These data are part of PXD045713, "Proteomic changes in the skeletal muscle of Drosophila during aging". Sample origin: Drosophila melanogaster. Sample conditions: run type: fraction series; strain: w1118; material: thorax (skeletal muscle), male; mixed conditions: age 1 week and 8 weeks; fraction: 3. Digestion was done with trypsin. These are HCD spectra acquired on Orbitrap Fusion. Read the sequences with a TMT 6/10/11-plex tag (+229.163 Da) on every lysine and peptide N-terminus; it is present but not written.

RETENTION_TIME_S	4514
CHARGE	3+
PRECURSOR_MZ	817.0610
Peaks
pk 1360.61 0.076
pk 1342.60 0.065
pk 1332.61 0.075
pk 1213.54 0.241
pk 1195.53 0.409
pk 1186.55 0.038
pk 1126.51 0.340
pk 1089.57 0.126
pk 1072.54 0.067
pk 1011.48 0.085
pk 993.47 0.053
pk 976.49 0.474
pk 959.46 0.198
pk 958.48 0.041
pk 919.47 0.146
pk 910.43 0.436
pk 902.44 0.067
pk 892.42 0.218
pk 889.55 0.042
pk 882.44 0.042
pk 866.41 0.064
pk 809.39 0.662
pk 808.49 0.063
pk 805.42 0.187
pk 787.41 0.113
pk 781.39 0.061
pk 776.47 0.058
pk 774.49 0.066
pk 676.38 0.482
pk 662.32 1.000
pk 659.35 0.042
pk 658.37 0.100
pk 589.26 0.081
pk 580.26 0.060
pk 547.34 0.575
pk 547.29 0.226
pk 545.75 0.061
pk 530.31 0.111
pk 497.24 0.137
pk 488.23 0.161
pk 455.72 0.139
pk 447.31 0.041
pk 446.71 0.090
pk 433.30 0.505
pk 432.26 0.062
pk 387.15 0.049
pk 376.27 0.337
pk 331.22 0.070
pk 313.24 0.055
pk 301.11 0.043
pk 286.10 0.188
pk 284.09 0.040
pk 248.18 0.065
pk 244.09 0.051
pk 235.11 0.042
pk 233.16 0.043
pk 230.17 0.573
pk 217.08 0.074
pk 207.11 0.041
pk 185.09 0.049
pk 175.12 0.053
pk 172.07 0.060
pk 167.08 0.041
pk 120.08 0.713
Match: TTDDFTTDSFLGNEENGK - confident
Modifications: only the fixed ones; Formula: C99[13C]8H163N23[15N]2O40; Precursor mass error: -3.5 ppm; Share of listed intensity explained: 85%; Cleavages seen: 17 of 17; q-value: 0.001; Taxon: Drosophila melanogaster; Precursor neutral mass: 2448.161 Da
Fragment assignments:
* 376.27 = y1 +K
* 433.30 = y2 +G
* 547.34 = y3 +N
* 676.38 = y4 +E
* 805.42 = y5 +E
* 919.47 = y6 +N
* 976.49 = y7 +G
* 1089.57 = y8 +L
* 331.22 = b1 +T
* 432.26 = b2 +T
* 547.29 = b3 +D
* 662.32 = b4 +D
* 809.39 = b5 +F
* 910.43 = b6 +T
* 1011.48 = b7 +T
* 1126.51 = b8 +D
* 1213.54 = b9 +S
* 1360.61 = b10 +F
* 530.31 = y3-NH3
* 658.37 = y4-H2O
* 659.35 = y4-NH3
* 787.41 = y5-H2O
* 902.44 = y6-NH3
* 958.48 = y7-H2O
* 959.46 = y7-NH3
* 1072.54 = y8-NH3
* 892.42 = b6-H2O
* 993.47 = b7-H2O
* 1195.53 = b9-H2O
* 1342.60 = b10-H2O
* 781.39 = a5
* 882.44 = a6
* 1332.61 = a10
* 172.07 = GN internal
* 207.11 = SF-CO internal
* 217.08 = TD internal
* 235.11 = SF internal
* 244.09 = NE internal
* 301.11 = GNE internal
* 120.08 = immonium F
* 230.17 = intact tag